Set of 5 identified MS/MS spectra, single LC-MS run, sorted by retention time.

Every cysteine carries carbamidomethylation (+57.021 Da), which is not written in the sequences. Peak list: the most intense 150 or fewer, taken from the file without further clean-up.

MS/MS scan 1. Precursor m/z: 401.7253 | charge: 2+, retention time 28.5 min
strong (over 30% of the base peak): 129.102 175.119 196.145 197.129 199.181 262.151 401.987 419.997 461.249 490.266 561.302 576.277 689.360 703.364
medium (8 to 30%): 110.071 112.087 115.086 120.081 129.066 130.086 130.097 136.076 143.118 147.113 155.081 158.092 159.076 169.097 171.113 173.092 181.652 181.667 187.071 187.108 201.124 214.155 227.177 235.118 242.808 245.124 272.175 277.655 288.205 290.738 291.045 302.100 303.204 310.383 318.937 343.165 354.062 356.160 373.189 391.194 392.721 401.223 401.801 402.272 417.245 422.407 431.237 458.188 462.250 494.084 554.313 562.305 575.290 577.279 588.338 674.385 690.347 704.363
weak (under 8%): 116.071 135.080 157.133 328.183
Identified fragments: y1+ +R = 175.119, y2+ +S = 262.151, y3+ +E = 391.194, y4+ +V = 490.266, y5+ +A = 561.302, y6+ +I = 674.385, y1-NH3+ = 158.092, y2-NH3+ = 245.124, a2+ = 214.155, precursor-H2O++ = 392.721, immonium R-NH3 = 112.087, y5+ M+1 = 562.305
Candidate peptides:
1) QIAVESR | 99%
Matched intensity: 22% | Backbone bonds with an ion: 6 of 6 | Species: Mycobacterium tuberculosis

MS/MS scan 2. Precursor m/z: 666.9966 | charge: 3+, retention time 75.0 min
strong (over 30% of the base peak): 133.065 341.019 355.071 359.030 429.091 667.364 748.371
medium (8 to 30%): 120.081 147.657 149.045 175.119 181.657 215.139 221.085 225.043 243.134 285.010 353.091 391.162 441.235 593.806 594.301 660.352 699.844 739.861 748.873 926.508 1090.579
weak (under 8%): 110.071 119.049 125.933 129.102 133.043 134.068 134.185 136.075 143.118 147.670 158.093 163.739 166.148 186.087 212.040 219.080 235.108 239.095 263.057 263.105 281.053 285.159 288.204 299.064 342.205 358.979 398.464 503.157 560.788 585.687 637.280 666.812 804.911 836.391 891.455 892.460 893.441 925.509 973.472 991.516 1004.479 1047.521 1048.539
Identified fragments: y1+ +R = 175.119, y6+ = 660.352, y9+ +PTD = 973.472, y11++ +GR = 593.806, y13++ +PD = 699.844, y14++ +P = 748.371, y15++ +L = 804.911, b2+ +FD = 263.105, b3+ +Q = 391.162, y1-NH3+ = 158.093, y14-NH3++ = 739.861, a2+ = 235.108, immonium F = 120.081, y14++ M+1 = 748.873
Candidate peptides:
1) FDQLPPDGRPTDLPGMSR | 90%
Matched intensity: 20% | Backbone bonds with an ion: 8 of 17 | Species: Mycobacterium tuberculosis

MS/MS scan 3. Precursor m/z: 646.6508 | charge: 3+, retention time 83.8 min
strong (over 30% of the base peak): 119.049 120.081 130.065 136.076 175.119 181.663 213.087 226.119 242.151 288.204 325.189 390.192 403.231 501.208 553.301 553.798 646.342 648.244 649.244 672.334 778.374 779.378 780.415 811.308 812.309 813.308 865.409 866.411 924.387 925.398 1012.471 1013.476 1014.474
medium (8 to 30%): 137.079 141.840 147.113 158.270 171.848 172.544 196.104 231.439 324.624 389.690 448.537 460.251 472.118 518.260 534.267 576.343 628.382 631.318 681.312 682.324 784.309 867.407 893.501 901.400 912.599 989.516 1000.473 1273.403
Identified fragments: y1+ +R = 175.119, y2+ +L = 288.204, y3+ +D = 403.231, y4+ +G = 460.251, y6+ +PD = 672.334, y8+ +ND = 901.400, y9+ +V = 1000.473, b2+ +LQ = 242.151
Candidate peptides:
1) LQPQVGWEVNDPDGDLR | 99%
Matched intensity: 13% | Backbone bonds with an ion: 8 of 16 | Species: Mycobacterium tuberculosis
Further peaks fit a co-eluting peptide: RNDDM(+15.99)YLFSPYDVER (3+), giving b4+ = 501.208, y4+ = 518.260, b5+ = 648.244, y6+ = 778.374, b6+ = 811.308, y7+ = 865.409, b7+ = 924.387, y8+ = 1012.471

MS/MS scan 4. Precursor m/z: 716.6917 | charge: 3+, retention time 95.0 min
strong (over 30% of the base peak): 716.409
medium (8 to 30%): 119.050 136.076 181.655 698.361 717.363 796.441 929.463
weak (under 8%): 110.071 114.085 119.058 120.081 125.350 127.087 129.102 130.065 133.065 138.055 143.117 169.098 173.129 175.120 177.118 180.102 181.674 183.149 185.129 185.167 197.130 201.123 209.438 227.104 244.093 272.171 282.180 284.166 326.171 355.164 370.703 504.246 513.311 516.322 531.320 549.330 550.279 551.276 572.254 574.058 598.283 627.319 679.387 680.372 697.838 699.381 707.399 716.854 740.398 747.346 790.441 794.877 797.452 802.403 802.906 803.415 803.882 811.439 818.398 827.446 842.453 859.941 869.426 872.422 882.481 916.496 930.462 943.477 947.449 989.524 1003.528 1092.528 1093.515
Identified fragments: y1+ +R = 175.120, y2+ +P = 272.171, y4+ +QL = 513.311, y6+ +EG = 699.381, y7+ +P = 796.441, y8+ +M(+15.99) = 943.477, y12++ = 740.398, b5+ = 572.254, b8+ +PFI = 929.463, b9+ +Y = 1092.528, b14++ = 818.398, immonium H = 110.071, immonium F = 120.081, immonium Y = 136.076, b8+ M+1 = 930.462
Candidate peptides:
1) AYHAEPFIYLM(+15.99)PEGQLPR | 99%
Matched intensity: 22% | Backbone bonds with an ion: 10 of 17 | Species: Mycobacterium tuberculosis

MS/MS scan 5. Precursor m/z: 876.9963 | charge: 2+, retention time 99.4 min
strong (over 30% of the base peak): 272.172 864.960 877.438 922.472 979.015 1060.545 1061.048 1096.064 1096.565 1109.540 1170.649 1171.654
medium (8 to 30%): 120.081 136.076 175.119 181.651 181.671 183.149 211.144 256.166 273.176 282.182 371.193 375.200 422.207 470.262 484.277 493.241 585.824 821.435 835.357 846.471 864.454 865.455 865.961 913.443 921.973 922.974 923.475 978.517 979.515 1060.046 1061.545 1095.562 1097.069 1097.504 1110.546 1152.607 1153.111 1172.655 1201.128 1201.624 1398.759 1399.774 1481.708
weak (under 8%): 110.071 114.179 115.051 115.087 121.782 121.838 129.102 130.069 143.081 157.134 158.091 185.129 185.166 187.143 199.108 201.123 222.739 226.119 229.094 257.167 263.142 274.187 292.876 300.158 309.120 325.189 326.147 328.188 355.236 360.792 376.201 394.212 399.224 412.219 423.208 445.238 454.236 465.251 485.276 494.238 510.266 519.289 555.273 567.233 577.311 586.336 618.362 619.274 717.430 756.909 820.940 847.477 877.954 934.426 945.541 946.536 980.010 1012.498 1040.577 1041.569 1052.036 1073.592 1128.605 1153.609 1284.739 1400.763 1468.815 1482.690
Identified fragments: y1+ +R = 175.119, y2+ +V = 274.187, y5+ +TGS = 519.289, y6+ +V = 618.362, y7+ +V = 717.430, y8+ +E = 846.471, y9+ +V = 945.541, y10+ +Q = 1073.592, y11+ +P = 1170.649, y11++ = 585.824, y13+ +DL = 1398.759, b2+ +AA = 143.081, b3+ +L = 256.166, b4+ +V = 355.236, b5+ +D = 470.262, y1-NH3+ = 158.091, y11-NH3++ = 577.311, a2+ = 115.087, b3+ M+1 = 257.167, y8+ M+1 = 847.477, y9+ M+1 = 946.536, y11+ M+1 = 1171.654, y11+ M+2 = 1172.655, y13+ M+1 = 1399.774
Candidate peptides:
1) AALVDLPQVEVVTGSVR | 99%
Matched intensity: 20% | Backbone bonds with an ion: 13 of 16 | Species: Mycobacterium tuberculosis
Further peaks fit a co-eluting peptide: GGNPLAYLDSGATSQRPLQVLDAER (3+), giving b2+ = 115.051, b3+ = 229.094, b4+ = 326.147, y3+ = 375.200, b6+ = 510.266, y9+ = 1040.577

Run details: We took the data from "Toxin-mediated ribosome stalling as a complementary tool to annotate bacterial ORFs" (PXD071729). The sample originates from Mycobacterium tuberculosis H37Rv. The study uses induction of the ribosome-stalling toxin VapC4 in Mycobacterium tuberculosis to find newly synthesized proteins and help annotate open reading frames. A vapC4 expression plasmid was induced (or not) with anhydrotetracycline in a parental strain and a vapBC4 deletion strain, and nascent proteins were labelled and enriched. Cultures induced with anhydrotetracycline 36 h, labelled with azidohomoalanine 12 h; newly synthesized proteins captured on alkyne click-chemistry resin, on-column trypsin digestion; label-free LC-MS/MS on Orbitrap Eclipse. Digest: trypsin. Spectra from Orbitrap Eclipse.